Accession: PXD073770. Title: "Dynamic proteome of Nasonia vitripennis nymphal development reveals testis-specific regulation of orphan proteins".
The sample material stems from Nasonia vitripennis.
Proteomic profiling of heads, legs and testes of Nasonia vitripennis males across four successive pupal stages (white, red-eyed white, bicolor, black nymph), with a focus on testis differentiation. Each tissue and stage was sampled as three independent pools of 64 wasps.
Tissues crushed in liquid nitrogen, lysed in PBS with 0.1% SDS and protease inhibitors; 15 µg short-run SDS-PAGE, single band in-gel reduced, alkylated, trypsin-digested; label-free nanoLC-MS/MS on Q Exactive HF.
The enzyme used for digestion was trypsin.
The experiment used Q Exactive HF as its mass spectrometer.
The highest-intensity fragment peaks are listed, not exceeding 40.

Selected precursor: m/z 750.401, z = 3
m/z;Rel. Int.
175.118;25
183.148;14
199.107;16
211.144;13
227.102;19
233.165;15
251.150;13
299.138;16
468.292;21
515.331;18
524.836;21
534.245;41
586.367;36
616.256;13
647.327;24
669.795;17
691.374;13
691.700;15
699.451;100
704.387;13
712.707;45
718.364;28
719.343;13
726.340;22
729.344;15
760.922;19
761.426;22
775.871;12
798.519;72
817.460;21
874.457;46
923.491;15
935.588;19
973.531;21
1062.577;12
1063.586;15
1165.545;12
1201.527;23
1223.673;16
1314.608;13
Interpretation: IPEM[Oxidation]ELLEDDLHVLALVQR
Match confidence: 98%
PTMs: oxidation on M4 | Theoretical neutral mass: 2248.1773 Da | Matched intensity: 65% | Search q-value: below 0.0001 | Source protein: Methionine--tRNA ligase, cytoplasmic (100118578, A0A7M7LKN2) | Protein positions: 667-685 | Order not shown by the fragments: E3-E5, E8-D10, L16-Q18
Annotation:
- 699.451: y6
- 798.519: y7
- 712.707: y18^3
- 586.367: y5
- 175.118: y1
- 1201.527: b10
- 726.340: b12^2
- 761.426: y13^2 isotope
- 817.460: y14^2
- 468.292: y8^2
- 524.836: y9^2
- 227.102: int(PE)
- 760.922: y13^2
- 935.588: y8
- 515.331: y4
- 199.107: int(PE-CO)
- 729.344: b6
- 183.148: a2
- 1314.608: b11
- 251.150: int(LH)
- 704.387: y12^2
- 616.256: b5
- 211.144: b2
- 775.871: b13^2